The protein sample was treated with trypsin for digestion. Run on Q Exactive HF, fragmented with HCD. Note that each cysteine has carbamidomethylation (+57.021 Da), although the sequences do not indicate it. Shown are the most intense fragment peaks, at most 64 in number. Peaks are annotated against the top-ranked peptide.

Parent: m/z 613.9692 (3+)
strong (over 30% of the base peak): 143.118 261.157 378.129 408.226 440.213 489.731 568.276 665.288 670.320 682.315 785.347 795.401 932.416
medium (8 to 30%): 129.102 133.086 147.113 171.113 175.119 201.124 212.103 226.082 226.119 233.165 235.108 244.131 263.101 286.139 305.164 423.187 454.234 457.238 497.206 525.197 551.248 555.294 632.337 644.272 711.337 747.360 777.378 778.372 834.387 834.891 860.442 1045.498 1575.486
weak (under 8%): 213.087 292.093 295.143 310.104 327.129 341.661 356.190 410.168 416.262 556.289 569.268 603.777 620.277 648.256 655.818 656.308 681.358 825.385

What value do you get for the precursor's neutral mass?
Multiplying (m/z − 1.00728) by 3 gives a neutral mass of 1838.886 Da.

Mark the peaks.
y1 +K at 147.113, y2 +N at 261.157, y3 +F at 408.226, y4 +F at 555.294, y5 +D at 670.320, y6 +D at 785.347, y7 +F at 932.416, y8 +L at 1045.498, b2 +NP at 212.103, b3 +D at 327.129, b4 +L at 440.213, b5 +Q at 568.276, b6 +N at 682.315, b7 +L at 795.401, y1-H2O at 129.102, y2-NH3 at 244.131, b3-NH3 at 310.104, b4-NH3 at 423.187, b5-NH3 at 551.248, b6-NH3 at 665.288, b7-NH3 at 778.372, internal PD at 213.087, internal FD-CO at 235.108, internal FD at 263.101, internal FF at 295.143, internal LQN at 356.190, internal FDD at 378.129, internal DFF at 410.168, internal FDDF at 525.197, internal PDLQNL at 681.358

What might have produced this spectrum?
NPDLQNLLFDDFFNK
Certainty: 0.99
Lower-ranked matches: none in contention

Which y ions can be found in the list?
y1, y2, y3, y4, y5, y6, y7 and y8.